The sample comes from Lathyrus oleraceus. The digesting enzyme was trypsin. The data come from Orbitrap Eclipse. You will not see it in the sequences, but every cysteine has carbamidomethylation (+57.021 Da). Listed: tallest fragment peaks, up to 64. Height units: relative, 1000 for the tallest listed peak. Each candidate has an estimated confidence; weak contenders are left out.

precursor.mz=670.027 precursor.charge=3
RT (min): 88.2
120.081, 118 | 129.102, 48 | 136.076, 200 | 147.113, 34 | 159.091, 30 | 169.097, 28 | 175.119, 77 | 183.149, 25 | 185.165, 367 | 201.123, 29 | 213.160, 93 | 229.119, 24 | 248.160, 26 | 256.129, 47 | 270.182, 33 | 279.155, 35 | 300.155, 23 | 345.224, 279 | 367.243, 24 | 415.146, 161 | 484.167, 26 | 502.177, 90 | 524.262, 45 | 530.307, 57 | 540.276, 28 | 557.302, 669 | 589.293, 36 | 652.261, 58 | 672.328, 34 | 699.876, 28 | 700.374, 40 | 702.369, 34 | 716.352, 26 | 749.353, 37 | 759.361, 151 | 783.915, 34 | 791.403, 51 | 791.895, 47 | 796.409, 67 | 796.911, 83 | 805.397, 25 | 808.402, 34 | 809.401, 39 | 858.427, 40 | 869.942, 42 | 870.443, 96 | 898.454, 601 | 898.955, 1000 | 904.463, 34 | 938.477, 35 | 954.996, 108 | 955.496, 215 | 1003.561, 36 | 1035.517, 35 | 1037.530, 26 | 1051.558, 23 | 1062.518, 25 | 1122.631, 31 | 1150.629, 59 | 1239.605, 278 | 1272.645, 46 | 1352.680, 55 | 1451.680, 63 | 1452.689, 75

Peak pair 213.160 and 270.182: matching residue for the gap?
Observed 57.022, residue mass 57.021, matched to glycine (G).

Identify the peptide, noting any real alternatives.
VLGFYRPLGFVSDPDGIR (99%)

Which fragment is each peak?
- y16++ M+1, 898.955
- y5+, 557.302
- y16++, 898.454
- a2+, 185.165
- y3+, 345.224
- y17++ M+1, 955.496
- imm. Y, 136.076
- int(SDPD), 415.146
- y7+, 759.361
- imm. F, 120.081
- y17++, 954.996
- b2+, 213.160
- y14++ M+1, 796.911
- y1+, 175.119
- y14++, 796.409
- b10+, 1150.629
- int(YRPL), 530.307
- y12+, 1272.645
- int(GFYR), 524.262
- y15++, 869.942
- y8+, 858.427
- b9+, 1003.561
- y5++, 279.155
- y6+, 672.328
- b3+, 270.182
- y5-NH3+, 540.276
- y10+, 1062.518
- int(RPL), 367.243